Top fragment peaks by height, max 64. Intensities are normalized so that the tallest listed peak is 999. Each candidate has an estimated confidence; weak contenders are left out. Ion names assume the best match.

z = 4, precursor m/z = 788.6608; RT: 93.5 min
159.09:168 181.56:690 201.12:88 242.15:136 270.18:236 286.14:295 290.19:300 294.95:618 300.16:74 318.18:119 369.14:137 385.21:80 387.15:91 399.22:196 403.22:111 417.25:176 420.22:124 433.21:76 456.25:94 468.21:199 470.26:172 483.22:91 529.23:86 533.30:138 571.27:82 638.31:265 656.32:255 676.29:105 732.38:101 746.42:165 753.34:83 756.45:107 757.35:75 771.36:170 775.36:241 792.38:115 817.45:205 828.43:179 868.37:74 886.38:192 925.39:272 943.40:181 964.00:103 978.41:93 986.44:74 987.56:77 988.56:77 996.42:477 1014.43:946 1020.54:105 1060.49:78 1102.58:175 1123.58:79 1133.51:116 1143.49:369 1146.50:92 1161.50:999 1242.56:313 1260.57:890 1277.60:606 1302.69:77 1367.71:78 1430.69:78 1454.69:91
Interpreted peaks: 159.09 (imm(W)); 420.22 (y4); 533.30 (y5); 746.42 (y7); 817.45 (y8); 987.56 (y9); 988.56 (y9 M+1); 1102.58 (y10); 1146.50 (b10); 1302.69 (y12)
Rank 1: MAAFM(ox)ALQHEPPLPIWSLDK(ac)ANVLASSR
Match probability: 70%
Other possibilities: M(ox)AAFMALQHEPPLPIWSLDK(ac)ANVLASSR (confidence 20%)
Protein's organism: Saccharomyces cerevisiae

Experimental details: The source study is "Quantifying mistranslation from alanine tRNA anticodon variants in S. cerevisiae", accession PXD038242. This one is from Saccharomyces cerevisiae. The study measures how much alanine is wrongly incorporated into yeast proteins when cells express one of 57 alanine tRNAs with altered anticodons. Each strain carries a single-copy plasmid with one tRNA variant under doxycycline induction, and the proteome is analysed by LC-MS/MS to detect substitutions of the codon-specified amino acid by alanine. Sample details: material: cells; medium: medium lacking leucine and uracil. The digest was prepared with trypsin. Fragmentation was carried out by HCD, with Orbitrap Eclipse as the instrument.